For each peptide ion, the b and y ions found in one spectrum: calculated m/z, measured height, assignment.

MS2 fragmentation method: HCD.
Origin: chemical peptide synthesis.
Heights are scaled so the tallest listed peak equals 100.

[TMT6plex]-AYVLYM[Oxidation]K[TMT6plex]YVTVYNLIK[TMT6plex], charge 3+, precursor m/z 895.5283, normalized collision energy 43
301.207 74 b1
376.276 100 y1
464.271 76 b2
489.360 39 y2
563.339 82 b3
602.444 18 y3
672.393 5 b7++
676.423 62 b4
716.487 19 y4
803.459 6 b9++
839.486 21 b5
879.550 22 y5
978.619 11 y6
1079.666 13 y7
1178.735 6 y8
1341.798 4 y9

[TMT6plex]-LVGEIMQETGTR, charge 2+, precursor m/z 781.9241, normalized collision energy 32
175.119 21 y1
276.167 3 y2
333.188 5 y3
343.254 100 b1
434.236 36 y4
442.323 37 b2
499.344 8 b3
563.278 5 y5
628.387 30 b4
691.337 7 y6
741.471 30 b5
822.377 14 y7
872.511 21 b6
935.461 19 y8
1000.570 13 b7
1064.504 6 y9
1121.526 52 y10
1129.612 21 b8
1220.594 58 y11
1230.660 5 b9
1287.682 3 b10
1388.729 9 b11

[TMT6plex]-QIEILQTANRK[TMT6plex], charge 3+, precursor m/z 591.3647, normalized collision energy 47
266.692 1 y2++
358.229 73 b1
359.232 13 y4++
376.276 43 y1
409.756 2 y5++
471.313 35 b2
473.785 2 y6++
530.327 3 y7++
532.377 2 y2
586.869 4 y8++
600.355 100 b3
651.391 2 y9++
707.933 7 y10++
713.440 38 b4
717.457 3 y4
818.505 5 y5
826.524 10 b5
946.563 5 y6
954.582 2 b6
1059.647 8 y7
1172.731 2 y8
1240.710 2 b9
1301.774 2 y9

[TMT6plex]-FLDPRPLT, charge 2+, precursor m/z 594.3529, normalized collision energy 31
330.202 2 y3
377.239 3 b1
429.755 1 b5++
490.323 3 b2
583.356 96 y5
605.350 100 b3

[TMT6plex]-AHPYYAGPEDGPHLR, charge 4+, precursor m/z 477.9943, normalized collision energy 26
175.119 9 y1
213.135 5 y3++
219.637 5 b2++
261.661 10 y4++
268.163 6 b3++
288.203 6 y2
290.172 60 y5++
301.207 11 b1
347.685 15 y6++
349.695 25 b4++
425.262 8 y3
431.226 15 b5++
438.266 100 b2
460.733 24 y8++
466.745 12 b6++
489.244 39 y9++
491.237 69 y13+++
495.256 31 b7++
522.315 11 y4
524.762 26 y10++
535.319 2 b3
579.336 20 y5
606.294 40 y11++
608.303 9 b9++
665.817 21 b10++
687.826 9 y12++
694.363 15 y6
698.382 6 b4
736.352 3 y13++
823.406 5 y7
861.446 4 b5
920.458 5 y8
932.483 3 b6
977.480 9 y9
989.504 4 b7
1048.517 4 y10

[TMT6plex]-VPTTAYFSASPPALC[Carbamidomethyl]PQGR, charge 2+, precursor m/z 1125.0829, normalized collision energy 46
175.119 25 y1
232.140 10 y2
329.239 100 b1
360.199 3 y3
426.291 4 b2
457.252 33 y4
527.339 9 b3
617.282 10 y5
628.387 12 b4
699.424 15 b5
730.366 5 y6
801.404 4 y7
862.487 8 b6
898.456 7 y8
995.509 19 y9
1009.556 3 b7
1082.541 4 y10
1153.578 3 y11
1240.610 2 y12
1387.679 2 y13

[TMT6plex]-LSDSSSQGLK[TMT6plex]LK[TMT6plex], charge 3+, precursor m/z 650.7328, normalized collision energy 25
343.254 18 b1
376.276 19 y1
423.812 9 y3++
430.286 5 b2
480.355 3 y4++
489.360 13 y2
508.865 14 y5++
545.313 45 b3
572.895 6 y6++
616.411 7 y7++
659.927 4 y8++
703.443 100 y9++
719.377 3 b5
731.419 24 b10++
760.956 7 y10++
787.961 20 b11++
804.472 35 y11++
806.409 3 b6
846.618 5 y3
934.468 4 b7
991.489 5 b8
1016.723 3 y5

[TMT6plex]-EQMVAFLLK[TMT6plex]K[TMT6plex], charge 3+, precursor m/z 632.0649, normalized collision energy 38
359.213 95 b1
367.270 21 y2++
376.276 100 y1
423.812 43 y3++
480.355 48 y4++
487.271 71 b2
553.889 46 y5++
589.407 73 y6++
618.312 82 b3
638.941 52 y7++
704.462 47 y8++
717.380 59 b4
733.534 47 y2
759.960 49 b9++
768.491 59 y9++
788.417 63 b5
846.618 40 y3
935.486 39 b6
959.702 21 y4
1048.570 19 b7
1106.770 16 y5
1161.654 9 b8
1177.807 21 y6
1276.876 5 y7

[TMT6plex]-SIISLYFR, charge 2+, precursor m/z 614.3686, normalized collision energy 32
175.119 97 y1
317.202 38 b1
322.187 11 y2
430.286 38 b2
485.251 5 y3
543.370 34 b3
598.335 8 y4
630.402 59 b4
685.367 23 y5
743.486 100 b5
798.451 33 y6
906.550 96 b6
911.535 30 y7
1053.618 31 b7

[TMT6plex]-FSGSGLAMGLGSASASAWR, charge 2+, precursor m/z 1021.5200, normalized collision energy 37
175.119 93 y1
361.198 15 y2
377.239 61 b1
432.235 16 y3
464.271 37 b2
519.267 33 y4
521.292 29 b3
590.305 23 y5
608.324 36 b4
665.346 100 b5
677.337 12 y6
748.374 15 y7
778.430 88 b6
835.406 14 y8
849.467 96 b7
892.427 25 y9
980.507 35 b8
1005.511 11 y10
1037.529 63 b9
1062.533 33 y11
1150.613 16 b10
1193.573 25 y12
1207.634 9 b11
1264.610 32 y13
1294.666 6 b12
1365.703 4 b13
1377.694 12 y14
1434.716 16 y15
1452.735 6 b14
1521.748 10 y16
1578.769 16 y17
1665.801 28 y18
1867.921 11 b18

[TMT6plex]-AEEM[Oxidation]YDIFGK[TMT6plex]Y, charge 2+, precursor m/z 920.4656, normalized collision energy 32
301.207 35 b1
430.250 52 b2
539.339 23 y2
559.292 63 b3
596.361 65 y3
706.328 12 b4
743.429 67 y4
829.929 21 b10++
856.513 100 y5
869.391 8 b5
971.540 32 y6
984.418 44 b6
1097.502 14 b7
1134.603 29 y7
1244.571 9 b8
1281.639 4 y8
1410.681 6 y9
1539.724 2 y10

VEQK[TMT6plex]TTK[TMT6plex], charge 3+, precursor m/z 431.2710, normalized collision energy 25
229.118 40 b2
357.177 8 b3
357.721 13 b4++
376.276 41 y1
408.245 5 b5++
468.318 46 y4++
477.323 34 y2
532.347 100 y5++
578.371 46 y3
596.869 33 y6++

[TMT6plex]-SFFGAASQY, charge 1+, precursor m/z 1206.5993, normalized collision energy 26
310.140 1 y2
317.202 11 b1
397.172 1 y3
464.271 26 b2
596.267 2 y6
611.339 46 b3
668.361 31 b4
739.398 79 b5
743.336 5 y7
810.435 100 b6
890.404 6 y8
897.467 63 b7
1025.525 71 b8

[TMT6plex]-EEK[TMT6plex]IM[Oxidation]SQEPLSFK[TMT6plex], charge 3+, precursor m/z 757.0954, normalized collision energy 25
359.213 7 b1
376.276 12 y1
410.760 21 y5++
423.260 4 b3++
475.281 4 y6++
479.802 14 b4++
488.255 5 b2
523.344 13 y2
553.320 18 b5++
596.836 11 b6++
610.376 19 y3
660.865 29 b7++
723.460 5 y4
773.913 7 b9++
820.513 100 y5
830.455 21 b10++
873.971 11 b11++
891.515 11 y11++
947.505 7 b12++
949.556 16 y6
956.037 9 y12++
1077.614 3 y7
1164.646 8 y8
1449.766 4 b8